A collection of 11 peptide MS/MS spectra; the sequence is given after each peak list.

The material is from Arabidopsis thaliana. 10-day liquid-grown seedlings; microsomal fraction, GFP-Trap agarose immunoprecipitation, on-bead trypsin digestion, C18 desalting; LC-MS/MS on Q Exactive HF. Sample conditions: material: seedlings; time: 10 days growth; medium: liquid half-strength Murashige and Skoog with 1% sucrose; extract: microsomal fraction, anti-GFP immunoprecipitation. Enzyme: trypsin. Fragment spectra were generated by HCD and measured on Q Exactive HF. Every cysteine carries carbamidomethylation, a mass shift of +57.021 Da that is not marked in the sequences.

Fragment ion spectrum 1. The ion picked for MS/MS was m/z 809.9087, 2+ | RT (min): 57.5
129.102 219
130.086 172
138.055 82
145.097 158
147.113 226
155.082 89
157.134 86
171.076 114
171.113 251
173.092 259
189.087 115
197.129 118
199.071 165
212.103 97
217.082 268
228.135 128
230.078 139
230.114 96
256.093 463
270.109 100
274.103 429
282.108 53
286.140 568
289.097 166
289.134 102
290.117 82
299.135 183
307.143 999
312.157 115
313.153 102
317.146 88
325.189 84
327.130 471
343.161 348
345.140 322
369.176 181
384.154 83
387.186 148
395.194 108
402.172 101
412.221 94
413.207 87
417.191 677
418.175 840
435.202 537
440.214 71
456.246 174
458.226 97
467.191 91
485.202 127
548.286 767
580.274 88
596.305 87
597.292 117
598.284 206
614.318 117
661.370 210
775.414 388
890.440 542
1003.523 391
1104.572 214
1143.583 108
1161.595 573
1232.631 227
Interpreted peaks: y1-H2O 129.102, y1-NH3 130.086, TA-CO internal 145.097, y1 147.113, TA-H2O internal 155.082, b2 171.113, TA internal 173.092, DT-CO internal 189.087, DT-H2O internal 199.071, TAG-H2O internal 212.103, DT internal 217.082, NI internal 228.135, DN internal 230.078, TAG internal 230.114, GDT-H2O internal 256.093, GDT internal 274.103, b3 286.140, QC internal 289.097, y2-H2O 289.134, y2-NH3 290.117, y2 307.143, IDN internal 343.161, GDTA internal 345.140, b4-H2O 369.176, b4 387.186, y3-H2O 417.191, y3-NH3 418.175, y3 435.202, b5-H2O 440.214, IDNI internal 456.246, b5 458.226, y4 548.286, b7-H2O 598.284, y5 661.370, y6 775.414, y7 890.440, y8 1003.523, y9 1104.572, y10-H2O 1143.583, y10 1161.595, y11 1232.631
Match: IGDTAGTIDNIIQCK
Estimated probability: 99%
Alternatives: none found
PTMs: only the fixed ones
Formula: C67H115N19O25S

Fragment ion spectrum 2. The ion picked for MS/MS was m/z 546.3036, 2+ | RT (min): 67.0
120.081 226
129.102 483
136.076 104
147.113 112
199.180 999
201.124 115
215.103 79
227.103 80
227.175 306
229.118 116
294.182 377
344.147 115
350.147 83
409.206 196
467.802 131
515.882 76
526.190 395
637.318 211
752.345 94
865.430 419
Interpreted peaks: imm F 120.081, y1-H2O 129.102, y1 147.113, a2 199.180, LD-CO internal 201.124, DV internal 215.103, b2 227.175, LD internal 229.118, y2 294.182, DVE internal 344.147, y3 409.206, y5 637.318, y6 752.345, y7 865.430
Match: LILDVEDFK
Estimated probability: 99%
Alternatives: none found
PTMs: none
Formula: C51H82N10O16

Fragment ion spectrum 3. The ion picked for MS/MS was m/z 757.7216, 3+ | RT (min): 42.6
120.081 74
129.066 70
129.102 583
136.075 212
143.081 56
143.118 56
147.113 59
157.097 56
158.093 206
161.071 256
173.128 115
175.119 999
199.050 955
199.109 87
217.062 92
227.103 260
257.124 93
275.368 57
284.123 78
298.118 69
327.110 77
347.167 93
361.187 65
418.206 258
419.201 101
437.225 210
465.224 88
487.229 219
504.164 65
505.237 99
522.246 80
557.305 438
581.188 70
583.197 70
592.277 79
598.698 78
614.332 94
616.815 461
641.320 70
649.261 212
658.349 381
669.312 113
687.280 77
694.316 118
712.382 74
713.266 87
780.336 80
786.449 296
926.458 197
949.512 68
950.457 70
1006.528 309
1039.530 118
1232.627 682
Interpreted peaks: imm F 120.081, VG-CO internal 129.102, imm Y 136.075, b2 143.081, VG internal 157.097, y1-NH3 158.093, y1 175.119, TP internal 199.109, PE internal 227.103, b3 257.124, PEG internal 284.123, y3 361.187, a5 437.225, b5 465.224, b6 522.246, y5 557.305, y11^2 616.815, y6-NH3 641.320, y6 658.349, b7 669.312, y7 786.449, b10 926.458, y8 949.512, y9 1006.528, b11 1039.530, y11 1232.627
Match: AANAHGFISGLPEGYKTPVGER
Estimated probability: 99%
Alternatives: none found
PTMs: none
Formula: C101H155N29O31

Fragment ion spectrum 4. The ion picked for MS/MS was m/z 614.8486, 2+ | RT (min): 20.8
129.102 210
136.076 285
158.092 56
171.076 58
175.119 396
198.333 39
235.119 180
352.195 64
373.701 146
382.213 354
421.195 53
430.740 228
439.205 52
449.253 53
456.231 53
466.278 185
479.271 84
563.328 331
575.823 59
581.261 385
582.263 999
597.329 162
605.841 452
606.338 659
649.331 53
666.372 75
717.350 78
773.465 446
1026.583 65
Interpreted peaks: a2 158.092, y1 175.119, y3-NH3 352.195, b8-NH3^2 373.701, b8^2 382.213, b9^2 430.740, b5-NH3 439.205, y4-NH3 449.253, b5 456.231, y4 466.278, b10^2 479.271, y5 563.328, prec-H2O^2 605.841, prec-NH3^2 606.338, b7 666.372, y7 773.465, y10-NH3 1026.583
Match: QGGGRPLPPPPR
Estimated probability: 99%
Alternatives: none found
PTMs: none
Formula: C54H89N19O14

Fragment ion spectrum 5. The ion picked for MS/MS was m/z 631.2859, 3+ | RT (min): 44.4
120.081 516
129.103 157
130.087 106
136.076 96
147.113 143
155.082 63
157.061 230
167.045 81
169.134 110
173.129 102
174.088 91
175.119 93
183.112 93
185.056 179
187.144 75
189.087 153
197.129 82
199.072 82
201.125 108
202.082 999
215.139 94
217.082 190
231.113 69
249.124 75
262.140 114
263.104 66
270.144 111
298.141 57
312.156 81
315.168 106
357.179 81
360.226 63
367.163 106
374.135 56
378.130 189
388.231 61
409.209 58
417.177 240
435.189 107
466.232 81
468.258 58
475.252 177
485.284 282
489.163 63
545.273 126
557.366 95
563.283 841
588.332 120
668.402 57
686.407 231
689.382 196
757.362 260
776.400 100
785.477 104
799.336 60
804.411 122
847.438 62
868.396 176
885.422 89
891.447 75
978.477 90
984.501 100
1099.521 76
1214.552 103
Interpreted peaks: imm F 120.081, y1-H2O 129.103, y1-NH3 130.087, y1 147.113, PG internal 155.082, LS-CO internal 173.129, a2 174.088, LS-H2O internal 183.112, b2-NH3 185.056, SE-CO internal 189.087, SE-H2O internal 199.072, LS internal 201.125, b2 202.082, SE internal 217.082, y2 262.140, FD internal 263.104, b3-NH3 298.141, b3 315.168, FDD internal 378.130, y3 409.209, PGFD internal 417.177, y4 466.232, y5-H2O 545.273, y5 563.283, y7 757.362, y8-NH3 868.396, y8 885.422, y9 984.501, y10 1099.521, y11 1214.552
Match: SNLSEFDDVQGHPGFDK
Estimated probability: 99%
Alternatives: none found
PTMs: none
Formula: C82H118N22O30

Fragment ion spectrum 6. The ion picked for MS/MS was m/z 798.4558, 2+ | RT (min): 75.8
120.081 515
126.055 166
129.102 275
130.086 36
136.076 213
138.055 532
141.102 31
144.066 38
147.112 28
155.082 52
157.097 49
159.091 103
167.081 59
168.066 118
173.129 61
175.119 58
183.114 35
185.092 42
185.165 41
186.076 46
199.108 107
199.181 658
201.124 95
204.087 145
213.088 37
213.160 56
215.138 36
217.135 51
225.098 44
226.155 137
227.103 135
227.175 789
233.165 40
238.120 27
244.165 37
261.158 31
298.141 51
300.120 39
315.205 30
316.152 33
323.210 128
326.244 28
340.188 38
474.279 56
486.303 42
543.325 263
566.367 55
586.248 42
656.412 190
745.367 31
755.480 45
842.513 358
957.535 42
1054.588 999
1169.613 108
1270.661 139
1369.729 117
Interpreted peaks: GP internal 155.082, VT-CO internal 173.129, y1 175.119, VT-H2O internal 183.114, DP-CO internal 185.092, LV-CO internal 185.165, a2 199.181, VT internal 201.124, DP internal 213.088, LV internal 213.160, LT internal 215.138, b2 227.175, VTD-H2O internal 298.141, PDS internal 300.120, VTD internal 316.152, b3 326.244, y4 486.303, y5 543.325, y6 656.412, y7 755.480, y8 842.513, y9 957.535, y10 1054.588, y11 1169.613, y12 1270.661, y13 1369.729
Match: ILVTDPDSVLGPLTR
Estimated probability: 99%
Alternatives: none found
PTMs: none
Formula: C71H122N18O23

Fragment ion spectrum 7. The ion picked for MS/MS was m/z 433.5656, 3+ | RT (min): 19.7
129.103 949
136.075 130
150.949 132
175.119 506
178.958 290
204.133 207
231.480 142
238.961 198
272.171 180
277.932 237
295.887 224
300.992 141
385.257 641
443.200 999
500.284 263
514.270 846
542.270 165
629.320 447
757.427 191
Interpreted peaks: y1 175.119, y2 272.171, y3 385.257, b4 443.200, y4 500.284, b9^2 514.270, b5 542.270, y5 629.320, y6 757.427
Match: RDNGVKEDIPR
Estimated probability: 99%
Alternatives: none found
PTMs: none
Formula: C53H91N19O19

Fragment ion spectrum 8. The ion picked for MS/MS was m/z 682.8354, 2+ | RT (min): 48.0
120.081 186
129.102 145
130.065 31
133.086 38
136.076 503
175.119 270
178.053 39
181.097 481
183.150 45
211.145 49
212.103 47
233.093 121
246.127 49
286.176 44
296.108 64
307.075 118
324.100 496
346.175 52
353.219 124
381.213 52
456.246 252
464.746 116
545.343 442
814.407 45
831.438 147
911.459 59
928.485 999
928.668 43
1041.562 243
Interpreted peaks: imm Y 136.076, y1 175.119, LP-CO internal 183.150, LP internal 211.145, PN internal 212.103, a2 296.108, b2 324.100, y9^2 464.746, y5 545.343, y8-NH3 814.407, y8 831.438, y9-NH3 911.459, y9 928.485, y10 1041.562
Match: YCLPNGDSGIIR
Estimated probability: 90%
Alternatives: none found
PTMs: only the fixed ones
Formula: C58H93N17O19S

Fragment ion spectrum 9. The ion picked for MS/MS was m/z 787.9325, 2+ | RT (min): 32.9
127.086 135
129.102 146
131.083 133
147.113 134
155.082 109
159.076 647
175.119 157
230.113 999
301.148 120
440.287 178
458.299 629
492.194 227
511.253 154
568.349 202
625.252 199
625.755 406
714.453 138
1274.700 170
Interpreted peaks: y1-H2O 129.102, a2 131.083, y1 147.113, b2 159.076, b3 230.113, b4 301.148, y4-H2O 440.287, y4 458.299, y5-H2O 568.349, y6 714.453, y12 1274.700
Match: SAAASSMAALKQPTIK
Estimated probability: 90%
Alternatives: none found
PTMs: none
Formula: C67H119N19O22S

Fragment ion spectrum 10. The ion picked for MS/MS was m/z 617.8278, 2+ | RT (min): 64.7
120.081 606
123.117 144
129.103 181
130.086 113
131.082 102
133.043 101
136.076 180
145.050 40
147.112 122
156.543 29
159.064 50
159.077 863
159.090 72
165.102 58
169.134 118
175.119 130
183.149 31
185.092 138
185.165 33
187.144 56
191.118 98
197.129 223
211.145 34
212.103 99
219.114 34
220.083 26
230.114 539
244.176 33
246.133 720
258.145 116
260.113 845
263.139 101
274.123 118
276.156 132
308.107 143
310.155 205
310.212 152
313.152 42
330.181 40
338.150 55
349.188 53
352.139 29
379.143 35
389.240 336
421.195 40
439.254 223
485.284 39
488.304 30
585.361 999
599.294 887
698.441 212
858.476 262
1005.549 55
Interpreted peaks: imm F 120.081, y1-H2O 129.103, y1-NH3 130.086, a2 131.082, imm C(cam) 133.043, y1 147.112, b2 159.077, PV-CO internal 169.134, IP-CO internal 183.149, AF-CO internal 191.118, PV internal 197.129, IP internal 211.145, b3-H2O 212.103, AF internal 219.114, b3 230.114, y2-H2O 258.145, CI internal 274.123, y2 276.156, FC internal 308.107, IPV internal 310.212, AFC internal 379.143, y3 389.240, PVLE internal 439.254, y4 488.304, y5 585.361, y6 698.441, y7 858.476, y8 1005.549
Match: TGAFCIPVLEK
Estimated probability: 99%
Alternatives: none found
PTMs: only the fixed ones
Formula: C56H91N13O16S

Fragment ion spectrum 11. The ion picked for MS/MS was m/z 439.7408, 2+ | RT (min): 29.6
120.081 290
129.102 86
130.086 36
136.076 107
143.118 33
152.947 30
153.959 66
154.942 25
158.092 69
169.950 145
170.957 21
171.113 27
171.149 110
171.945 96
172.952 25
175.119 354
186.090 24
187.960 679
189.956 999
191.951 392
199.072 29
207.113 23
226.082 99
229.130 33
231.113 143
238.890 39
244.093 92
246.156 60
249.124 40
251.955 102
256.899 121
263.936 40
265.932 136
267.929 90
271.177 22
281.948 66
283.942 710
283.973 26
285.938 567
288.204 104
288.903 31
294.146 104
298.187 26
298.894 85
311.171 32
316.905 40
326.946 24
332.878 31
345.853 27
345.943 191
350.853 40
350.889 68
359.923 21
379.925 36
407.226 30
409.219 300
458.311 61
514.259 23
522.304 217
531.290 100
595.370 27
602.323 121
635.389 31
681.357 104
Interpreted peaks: imm Y 136.076, y1-NH3 158.092, y1 175.119, b2-H2O 226.082, y2-NH3 229.130, b2 244.093, y2 246.156, y3 409.219, y4 522.304, y5 635.389
Match: ENIIYAR
Estimated probability: 98%
Alternatives: none found
PTMs: none
Formula: C39H63N11O12